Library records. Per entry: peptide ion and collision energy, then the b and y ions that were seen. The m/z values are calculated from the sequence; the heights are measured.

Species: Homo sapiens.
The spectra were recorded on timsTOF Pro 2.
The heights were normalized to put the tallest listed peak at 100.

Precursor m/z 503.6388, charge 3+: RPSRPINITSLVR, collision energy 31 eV
341.193 [25] (b3)
354.219 [100] (b6^2)
474.303 [41] (y4)
518.307 [53] (b9^2)
561.823 [61] (b10^2)
575.351 [44] (y5)
618.365 [74] (b11^2)
628.378 [57] (y11^2)
667.899 [91] (b12^2)
676.904 [59] (y12^2)
688.435 [13] (y6)
802.478 [56] (y7)
1012.615 [31] (y9)
1334.790 [6] (b12)

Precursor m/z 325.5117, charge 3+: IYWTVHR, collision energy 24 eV
312.178 [38] (y2)
411.246 [46] (y3)
512.294 [97] (y4)
663.350 [37] (b5)
698.373 [100] (y5)

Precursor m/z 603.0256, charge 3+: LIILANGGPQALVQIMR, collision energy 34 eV
227.175 [18] (b2)
306.159 [36] (y2)
340.259 [25] (b3)
419.243 [28] (y3)
453.344 [45] (b4)
479.779 [12] (y8^2)
524.381 [19] (b5)
528.305 [47] (y9^2)
547.302 [70] (y4)
556.816 [34] (y10^2)
585.327 [38] (y11^2)
638.424 [23] (b6)
642.348 [28] (y12^2)
646.370 [76] (y5)
677.867 [27] (y13^2)
695.445 [20] (b7)
734.409 [3] (y14^2)
752.466 [28] (b8)
759.455 [100] (y6)
830.492 [54] (y7)
849.519 [2] (b9)
958.550 [14] (y8)
977.578 [18] (b10)
1048.615 [14] (b11)
1055.603 [20] (y9)
1112.625 [16] (y10)
1161.699 [11] (b12)
1169.646 [17] (y11)
1283.689 [22] (y12)
1354.726 [10] (y13)

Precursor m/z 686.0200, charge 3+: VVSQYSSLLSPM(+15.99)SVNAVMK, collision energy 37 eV
448.222 [71] (y8^2)
448.259 [61] (y4)
540.265 [69] (y10^2)
577.298 [48] (b5)
661.370 [64] (y6)
664.330 [51] (b6)
748.402 [100] (y7)
751.362 [66] (b7)
895.438 [86] (y8)
929.458 [25] (y17^2)
992.490 [51] (y9)
1079.522 [63] (y10)